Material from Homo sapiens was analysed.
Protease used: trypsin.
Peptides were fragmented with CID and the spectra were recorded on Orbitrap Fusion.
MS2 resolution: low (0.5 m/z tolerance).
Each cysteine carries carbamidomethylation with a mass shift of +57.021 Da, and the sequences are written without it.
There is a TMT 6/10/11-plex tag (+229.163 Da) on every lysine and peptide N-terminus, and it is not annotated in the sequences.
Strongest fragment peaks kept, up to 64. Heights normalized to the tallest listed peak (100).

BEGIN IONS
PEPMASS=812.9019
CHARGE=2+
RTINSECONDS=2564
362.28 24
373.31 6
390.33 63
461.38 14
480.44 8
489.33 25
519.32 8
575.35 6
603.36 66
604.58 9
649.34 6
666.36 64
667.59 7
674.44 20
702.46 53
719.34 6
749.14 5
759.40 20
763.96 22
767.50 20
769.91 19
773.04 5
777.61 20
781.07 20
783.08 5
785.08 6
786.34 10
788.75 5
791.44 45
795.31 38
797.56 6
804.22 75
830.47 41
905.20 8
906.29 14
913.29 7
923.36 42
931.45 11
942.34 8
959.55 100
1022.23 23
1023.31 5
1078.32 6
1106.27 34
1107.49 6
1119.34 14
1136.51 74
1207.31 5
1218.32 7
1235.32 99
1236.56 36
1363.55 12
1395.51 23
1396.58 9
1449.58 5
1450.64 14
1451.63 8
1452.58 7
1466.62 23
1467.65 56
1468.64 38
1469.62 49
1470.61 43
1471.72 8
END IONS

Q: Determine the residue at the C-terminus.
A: Arginine, written R.

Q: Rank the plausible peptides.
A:
#1 CVNVQEFEQSR	confident

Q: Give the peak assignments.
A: {"y4+": 519.32, "y5+": 666.36, "y6+": 795.31, "y7+": 923.36, "y9+": 1136.51, "b2+": 489.33, "b3+": 603.36, "b4+": 702.46, "b5+": 830.47, "b6+": 959.55, "b9+": 1363.55, "b10+": 1450.64, "y3-NH3+": 373.31, "y5-NH3+": 649.34, "y7-NH3+": 906.29, "a1+": 362.28, "a2+": 461.38, "a3+": 575.35, "a4+": 674.44, "a6+": 931.45, "y3+ or b1+": 390.33, "y10+ or b8+": 1235.32, "parent-H2O++": 804.22, "b10+ M+1": 1451.63}

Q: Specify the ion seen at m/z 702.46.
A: mz=702.46; ion=b4+; description=the first 4 residues (CVNV), charge 1+